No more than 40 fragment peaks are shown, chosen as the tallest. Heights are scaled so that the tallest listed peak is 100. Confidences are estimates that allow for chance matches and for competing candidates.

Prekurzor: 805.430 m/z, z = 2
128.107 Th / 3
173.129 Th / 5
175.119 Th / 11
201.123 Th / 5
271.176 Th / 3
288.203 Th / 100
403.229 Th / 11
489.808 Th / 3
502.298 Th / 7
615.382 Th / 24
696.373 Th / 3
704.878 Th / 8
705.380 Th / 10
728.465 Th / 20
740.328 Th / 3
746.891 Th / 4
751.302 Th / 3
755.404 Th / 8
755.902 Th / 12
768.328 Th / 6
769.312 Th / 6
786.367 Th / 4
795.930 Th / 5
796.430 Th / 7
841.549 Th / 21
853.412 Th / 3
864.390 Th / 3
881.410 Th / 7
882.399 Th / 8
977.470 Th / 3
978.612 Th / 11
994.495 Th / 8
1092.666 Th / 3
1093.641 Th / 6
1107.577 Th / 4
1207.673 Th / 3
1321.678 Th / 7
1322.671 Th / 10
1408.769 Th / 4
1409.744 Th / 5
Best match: VTGGSDNHLILVDLR with an M+1 precursor
Assignment confidence: very likely
Modifications: none | Formula: C69H117N21O23 | Calculated monoisotopic mass: 1607.8631 Da | Protein match: Serine hydroxymethyltransferase, cytosolic (SHMT1, P34896) | Species: Homo sapiens | Precursor neutral mass: 1608.845 Da (M+1 peak)
Fragment matches: 175.119 is y1 | 288.203 is y2 | 403.229 is y3 | 502.298 is y4 | 615.382 is y5 | 728.465 is y6 | 841.549 is y7 | 978.612 is y8 | 489.808 is y8++ | 1207.673 is y10 | 704.878 is y13++ | 755.404 is y14++ | 201.123 is b2 | 768.328 is b8 | 881.410 is b9 | 994.495 is b10 | 1107.577 is b11 | 1321.678 is b13 | 271.176 is y2-NH3 | 696.373 is y13-NH3++ | 746.891 is y14-NH3++ | 751.302 is b8-NH3 | 864.390 is b9-NH3 | 977.470 is b10-NH3 | 173.129 is a2 | 740.328 is a8 | 853.412 is a9 | 795.930 is precursor-H2O++ | 796.430 is precursor-NH3++ | 705.380 is y13++ iso1 | 755.902 is y14++ iso1 | 1322.671 is b13 iso1

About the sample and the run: The material is from Homo sapiens. Dissociation method: HCD.